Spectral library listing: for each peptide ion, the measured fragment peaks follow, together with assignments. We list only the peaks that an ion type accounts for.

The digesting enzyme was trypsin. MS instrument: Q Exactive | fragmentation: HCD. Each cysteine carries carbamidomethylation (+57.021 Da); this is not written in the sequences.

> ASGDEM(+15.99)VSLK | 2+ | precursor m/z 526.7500
102.056 80 imm(E)
104.053 37 imm(M)
129.103 51 y1-H2O
130.087 39 y1-NH3
131.082 68 a2
141.066 20 b2-H2O
147.113 100 y1
159.077 57 b2
198.088 17 b3-H2O
347.229 39 y3
446.297 20 y4
491.234 22 y9++
593.335 20 y5
722.377 27 y6
830.428 54 y8-CH4SO
837.403 29 y7
894.425 77 y8
981.451 23 y9
Confidence: firm